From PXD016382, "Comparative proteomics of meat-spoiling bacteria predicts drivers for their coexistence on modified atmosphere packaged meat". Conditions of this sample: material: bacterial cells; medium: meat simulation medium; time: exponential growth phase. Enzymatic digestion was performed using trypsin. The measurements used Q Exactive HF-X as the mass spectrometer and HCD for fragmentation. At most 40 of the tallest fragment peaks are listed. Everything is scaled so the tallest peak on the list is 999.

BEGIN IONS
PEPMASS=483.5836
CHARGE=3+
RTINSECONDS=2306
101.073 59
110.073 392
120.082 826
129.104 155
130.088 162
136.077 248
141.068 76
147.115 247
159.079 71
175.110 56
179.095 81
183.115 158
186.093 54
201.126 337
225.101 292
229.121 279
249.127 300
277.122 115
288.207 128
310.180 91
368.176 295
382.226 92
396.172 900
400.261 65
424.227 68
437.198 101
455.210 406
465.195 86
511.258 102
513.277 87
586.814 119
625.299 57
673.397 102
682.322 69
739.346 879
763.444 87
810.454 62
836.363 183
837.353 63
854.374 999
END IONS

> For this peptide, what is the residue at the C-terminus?
Lysine, i.e. K.

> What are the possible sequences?
FEFSQHSSVGPVK
Posterior probability: 99%
Next best: none close

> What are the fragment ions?
120.082 immonium F
110.073 immonium H
249.127 a2
147.115 y1
130.088 y1-17
129.104 y1-18
586.814 y11^2+
277.122 b2
673.397 y7
513.277 y10^2+
400.261 y4
810.454 y8
101.073 immonium Q

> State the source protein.
HD domain-containing protein (KII88_07320, A0AB35G0S0, Leuconostoc gelidum), residues 153 to 165 (other genes whose proteins hold it: 1).

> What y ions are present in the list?
y1, y4, y7, y8, y10 and y11.